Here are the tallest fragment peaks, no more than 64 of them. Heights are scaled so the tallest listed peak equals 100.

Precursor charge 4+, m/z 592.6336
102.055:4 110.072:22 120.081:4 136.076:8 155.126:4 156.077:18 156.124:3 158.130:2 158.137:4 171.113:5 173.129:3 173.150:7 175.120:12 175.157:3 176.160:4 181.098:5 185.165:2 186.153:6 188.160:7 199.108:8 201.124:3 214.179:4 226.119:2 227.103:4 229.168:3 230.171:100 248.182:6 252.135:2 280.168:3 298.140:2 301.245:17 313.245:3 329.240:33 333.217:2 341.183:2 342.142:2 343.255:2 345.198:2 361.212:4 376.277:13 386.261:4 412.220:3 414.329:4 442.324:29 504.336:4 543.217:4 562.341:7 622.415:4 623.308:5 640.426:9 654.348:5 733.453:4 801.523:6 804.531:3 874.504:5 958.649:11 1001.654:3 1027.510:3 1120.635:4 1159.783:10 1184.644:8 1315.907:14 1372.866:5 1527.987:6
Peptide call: [TMT6plex]-VIPTVTPDK[TMT6plex]PK[TMT6plex]QK[TMT6plex]
How sure: 99%
Alternative assignments: none found
Calculated mass: 2366.5072 Da
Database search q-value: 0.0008
Protein match: Zinc finger protein 318 (ZNF318, Q5VUA4)
Protein's organism: Homo sapiens
Observed mass: 2366.505 Da
Order not fixed by the main ion series: P3-T4, V5-T6, P7-D8, P10-K11
Matched peaks:
ion	m/z
cleaved tag	230.171
a1	301.245
b1	329.240
y1	376.277
a2	414.329
b2	442.324
y2	504.336
b4-H2O	622.415
b4	640.426
y4	958.649
y5	1315.907
y7	1527.987

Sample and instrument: In terms of species, the sample is from Homo sapiens. Experimental condition: strain: iPSC line with NKX2-1 GFP and SFTPC tdTomato reporters; material: iPSC-derived alveolar epithelial type 2 cells; genotype: doxycycline-inducible KRAS G12D in AAVS1; extract: whole proteome; tmt mix: doxycycline vs vehicle. Proteins were proteolysed with trypsin. The data come from Q Exactive HF-X. Charge deconvolution was applied to those fragments whose charge was readable.